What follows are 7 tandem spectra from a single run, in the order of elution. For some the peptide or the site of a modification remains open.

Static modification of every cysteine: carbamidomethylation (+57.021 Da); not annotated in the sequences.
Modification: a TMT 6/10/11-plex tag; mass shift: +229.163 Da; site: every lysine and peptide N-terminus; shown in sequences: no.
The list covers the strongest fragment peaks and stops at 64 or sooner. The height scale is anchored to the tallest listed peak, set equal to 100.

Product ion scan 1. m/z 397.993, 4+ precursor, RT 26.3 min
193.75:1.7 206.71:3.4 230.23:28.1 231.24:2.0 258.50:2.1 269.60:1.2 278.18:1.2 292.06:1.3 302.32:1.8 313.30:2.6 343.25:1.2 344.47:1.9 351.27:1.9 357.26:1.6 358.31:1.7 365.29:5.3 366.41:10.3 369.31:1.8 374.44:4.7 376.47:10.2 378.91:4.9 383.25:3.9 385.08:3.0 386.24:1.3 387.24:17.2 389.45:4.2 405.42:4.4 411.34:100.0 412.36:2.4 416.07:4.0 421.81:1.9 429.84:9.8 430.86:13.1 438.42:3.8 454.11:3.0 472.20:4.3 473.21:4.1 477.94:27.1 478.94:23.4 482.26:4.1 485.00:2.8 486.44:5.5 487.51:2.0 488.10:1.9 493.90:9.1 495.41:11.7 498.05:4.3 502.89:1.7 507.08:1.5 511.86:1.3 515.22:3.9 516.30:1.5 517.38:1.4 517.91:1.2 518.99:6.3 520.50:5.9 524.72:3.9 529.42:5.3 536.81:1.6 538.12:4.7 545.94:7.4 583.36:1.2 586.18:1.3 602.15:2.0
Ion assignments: 366.41 y4++ | 376.47 y1 | 429.84 b5++ | 430.86 y5++ | 493.90 b6++ | 495.41 y6++ | 545.94 y7++
Matches:
1) RITEEQARK: low, 60%
2) RLTEEQARK: very low, 35%
The I/L forms fit the peaks equally well.

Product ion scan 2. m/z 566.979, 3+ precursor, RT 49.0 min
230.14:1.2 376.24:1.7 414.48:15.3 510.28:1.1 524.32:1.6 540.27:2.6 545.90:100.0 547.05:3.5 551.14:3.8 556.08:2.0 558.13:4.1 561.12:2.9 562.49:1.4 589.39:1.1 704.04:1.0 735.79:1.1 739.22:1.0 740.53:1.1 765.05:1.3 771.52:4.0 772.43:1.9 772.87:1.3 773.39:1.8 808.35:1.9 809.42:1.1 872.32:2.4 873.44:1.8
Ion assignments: 414.48 b5++ | 551.14 y7++ | 561.12 prec-H2O+++ | 872.32 y5
Matches:
1) VNRLDM[Oxidation]YGEK: high, 90%

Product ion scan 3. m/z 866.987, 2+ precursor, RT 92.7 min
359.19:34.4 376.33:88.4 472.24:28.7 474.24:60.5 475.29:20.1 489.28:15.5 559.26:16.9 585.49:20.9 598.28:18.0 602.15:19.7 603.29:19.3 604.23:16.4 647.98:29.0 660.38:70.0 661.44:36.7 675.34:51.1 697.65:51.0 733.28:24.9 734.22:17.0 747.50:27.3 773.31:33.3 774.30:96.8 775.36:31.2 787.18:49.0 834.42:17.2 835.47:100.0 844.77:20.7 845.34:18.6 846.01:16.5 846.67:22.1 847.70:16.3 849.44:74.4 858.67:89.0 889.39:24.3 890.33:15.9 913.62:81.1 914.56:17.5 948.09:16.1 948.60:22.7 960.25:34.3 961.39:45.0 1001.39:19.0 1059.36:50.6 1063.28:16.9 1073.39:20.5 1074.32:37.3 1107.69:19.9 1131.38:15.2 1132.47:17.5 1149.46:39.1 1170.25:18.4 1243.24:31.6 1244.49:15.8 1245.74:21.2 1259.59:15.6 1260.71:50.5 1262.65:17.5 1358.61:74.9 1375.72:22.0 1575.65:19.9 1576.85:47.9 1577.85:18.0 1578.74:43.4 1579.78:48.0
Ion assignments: 359.19 b1 | 376.33 y1 | 472.24 y2-NH3 | 474.24 b2 | 475.29 b2 13C | 489.28 y2 | 602.15 b3 | 660.38 y4 | 661.44 y4 13C | 733.28 b4 | 773.31 y5 | 960.25 b6 | 1073.39 b7 | 1259.59 y9
Matches:
1) EDQMQVIGNLK: very high, 99%

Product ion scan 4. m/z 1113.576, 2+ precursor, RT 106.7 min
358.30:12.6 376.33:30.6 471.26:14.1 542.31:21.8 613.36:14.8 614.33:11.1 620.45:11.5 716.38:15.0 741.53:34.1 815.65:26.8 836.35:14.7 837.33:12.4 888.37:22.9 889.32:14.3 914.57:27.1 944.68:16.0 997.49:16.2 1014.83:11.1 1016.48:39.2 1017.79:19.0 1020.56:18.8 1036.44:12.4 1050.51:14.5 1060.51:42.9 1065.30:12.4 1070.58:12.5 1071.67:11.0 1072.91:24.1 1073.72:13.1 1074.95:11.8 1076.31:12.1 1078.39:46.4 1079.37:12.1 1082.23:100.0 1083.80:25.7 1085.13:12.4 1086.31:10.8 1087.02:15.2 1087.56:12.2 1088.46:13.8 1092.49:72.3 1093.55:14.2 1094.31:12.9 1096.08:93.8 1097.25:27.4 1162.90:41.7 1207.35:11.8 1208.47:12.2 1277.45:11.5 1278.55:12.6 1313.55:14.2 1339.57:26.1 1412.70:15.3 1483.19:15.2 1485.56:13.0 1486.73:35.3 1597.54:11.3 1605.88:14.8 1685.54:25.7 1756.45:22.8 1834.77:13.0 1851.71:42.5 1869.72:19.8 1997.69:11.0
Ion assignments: 358.30 b1 or y1-H2O | 376.33 y1 | 471.26 b2 | 542.31 b3 | 613.36 b4 | 620.45 y3 | 741.53 b5 | 836.35 y5 | 888.37 b6 | 889.32 b6 13C | 1036.44 y7 | 1277.45 b10 | 1485.56 y11
Matches:
1) QLAAQFMNGSLSEEDK: very high, 99%

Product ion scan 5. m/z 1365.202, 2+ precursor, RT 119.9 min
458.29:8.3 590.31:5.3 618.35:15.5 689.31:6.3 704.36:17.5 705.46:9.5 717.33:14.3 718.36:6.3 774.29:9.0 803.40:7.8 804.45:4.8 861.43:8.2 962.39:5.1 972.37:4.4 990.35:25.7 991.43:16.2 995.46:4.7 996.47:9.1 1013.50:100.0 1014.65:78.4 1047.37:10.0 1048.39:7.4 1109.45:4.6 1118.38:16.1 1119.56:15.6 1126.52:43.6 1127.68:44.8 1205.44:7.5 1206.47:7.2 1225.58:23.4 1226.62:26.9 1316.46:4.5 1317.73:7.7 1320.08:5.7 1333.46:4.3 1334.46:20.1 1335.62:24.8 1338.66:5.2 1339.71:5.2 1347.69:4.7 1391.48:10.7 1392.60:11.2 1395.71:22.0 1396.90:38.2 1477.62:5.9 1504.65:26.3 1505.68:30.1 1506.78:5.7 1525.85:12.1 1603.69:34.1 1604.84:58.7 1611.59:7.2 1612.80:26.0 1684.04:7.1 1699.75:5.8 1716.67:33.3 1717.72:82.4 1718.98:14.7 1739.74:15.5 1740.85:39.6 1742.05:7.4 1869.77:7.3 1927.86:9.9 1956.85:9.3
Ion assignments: 458.29 b2 | 590.31 a3 | 618.35 b3 | 689.31 a4 | 704.36 y7 | 705.46 y7 13C | 717.33 b4 | 718.36 b4 13C | 774.29 b5 | 803.40 y8 | 804.45 y8 13C | 861.43 b6 | 962.39 a7 | 972.37 b7-H2O | 990.35 b7 | 991.43 b7 13C | 995.46 y10-H2O | 996.47 y10-NH3 | 1013.50 y10 | 1014.65 y10 13C | 1047.37 b8 | 1048.39 b8 13C | 1109.45 y11-NH3 | 1118.38 b9 | 1126.52 y11 | 1127.68 y23-H2O++ | 1205.44 b10 | 1206.47 b10 13C | 1225.58 y12 | 1316.46 b11-H2O | 1334.46 b11 | 1338.66 y13 | 1339.71 y13 13C | 1391.48 b12 | 1392.60 b12 13C | 1395.71 y14 | 1504.65 b13 | 1505.68 b13 13C | 1603.69 b14 | 1611.59 y16 | 1699.75 b15-NH3 | 1716.67 b15 | 1739.74 y18
Matches:
1) VECVGSEGASEGIVLPLVSSNSGPR: very high, 99%

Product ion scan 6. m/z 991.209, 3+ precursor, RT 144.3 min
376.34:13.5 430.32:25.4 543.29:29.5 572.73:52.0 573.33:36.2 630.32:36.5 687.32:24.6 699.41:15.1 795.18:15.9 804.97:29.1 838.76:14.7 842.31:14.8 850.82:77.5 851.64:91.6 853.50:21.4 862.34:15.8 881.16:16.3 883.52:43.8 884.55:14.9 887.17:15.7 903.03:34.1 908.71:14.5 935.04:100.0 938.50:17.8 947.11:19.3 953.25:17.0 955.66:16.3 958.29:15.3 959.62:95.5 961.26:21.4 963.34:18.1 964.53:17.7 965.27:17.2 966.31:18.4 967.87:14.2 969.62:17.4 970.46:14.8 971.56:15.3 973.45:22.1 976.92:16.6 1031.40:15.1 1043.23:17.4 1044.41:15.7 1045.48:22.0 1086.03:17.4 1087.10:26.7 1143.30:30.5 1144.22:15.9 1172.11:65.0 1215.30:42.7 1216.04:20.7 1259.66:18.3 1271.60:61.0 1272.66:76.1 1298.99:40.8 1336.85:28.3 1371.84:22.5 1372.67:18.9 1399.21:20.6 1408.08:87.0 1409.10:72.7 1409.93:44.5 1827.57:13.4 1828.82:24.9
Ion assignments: 376.34 y1 | 430.32 b2 | 543.29 b3 | 572.73 y7++ | 630.32 b4 | 687.32 b5 | 850.82 y12++ | 883.52 b7 | 884.55 b7 13C | 908.71 y13++ | 965.27 y14++ | 1045.48 y15++ | 1086.03 y16-NH3++ or y16-H2O++ | 1143.30 y17++ | 1172.11 y18++ | 1215.30 y19++ | 1259.66 y8 | 1271.60 b10 or y20++ | 1298.99 b21++
Matches:
1) AELSGPVCLDLSLQDIQEEIRK: very high, 99%

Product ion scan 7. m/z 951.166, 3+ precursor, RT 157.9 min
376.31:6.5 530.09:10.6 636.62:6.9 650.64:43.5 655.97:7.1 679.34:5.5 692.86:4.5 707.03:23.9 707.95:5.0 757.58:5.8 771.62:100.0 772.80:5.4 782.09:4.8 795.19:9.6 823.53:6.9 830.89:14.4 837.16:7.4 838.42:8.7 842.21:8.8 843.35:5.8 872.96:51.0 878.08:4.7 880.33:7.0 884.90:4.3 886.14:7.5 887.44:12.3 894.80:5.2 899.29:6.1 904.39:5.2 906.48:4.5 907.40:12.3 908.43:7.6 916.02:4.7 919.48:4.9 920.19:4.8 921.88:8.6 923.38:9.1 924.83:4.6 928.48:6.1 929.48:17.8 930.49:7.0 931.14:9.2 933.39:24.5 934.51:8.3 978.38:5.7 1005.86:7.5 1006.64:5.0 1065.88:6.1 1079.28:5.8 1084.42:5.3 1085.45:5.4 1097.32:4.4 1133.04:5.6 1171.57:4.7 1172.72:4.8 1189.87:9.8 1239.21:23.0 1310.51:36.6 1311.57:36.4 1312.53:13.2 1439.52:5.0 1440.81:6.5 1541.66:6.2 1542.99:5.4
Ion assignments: 530.09 b7++ | 650.64 b9++ | 655.97 y10++ | 679.34 y5 | 707.03 b10++ | 771.62 b11++ | 842.21 y6 | 843.35 y6 13C | 929.48 b6 | 930.49 b6 13C | 1084.42 y8 | 1171.57 b8 | 1310.51 y10 | 1311.57 y10 13C | 1439.52 y11 | 1541.66 b11
Matches:
1) MDRALLELQLEPEELYQTFQR: low, 45%
2) MDRALLELQLEPEEIYQTFQR: low, 45%
The I/L forms fit the peaks equally well.

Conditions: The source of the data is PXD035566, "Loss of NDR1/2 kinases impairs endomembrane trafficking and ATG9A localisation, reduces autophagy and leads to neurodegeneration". organism=Mus musculus. Conditions of this sample: strain: C57BL/6J background; material: hippocampus; time: postnatal day 20; extract: total proteome (phospho-enrichment flow-through), high-pH reversed-phase fraction; tmt mix: 5 control and 5 Ndr1/2 double knockout hippocampi; fraction: high-pH fraction 4. Proteins were subjected to digestion with trypsin. Data were collected with CID fragmentation on Orbitrap Eclipse. Fragment tolerance: 0.5 m/z.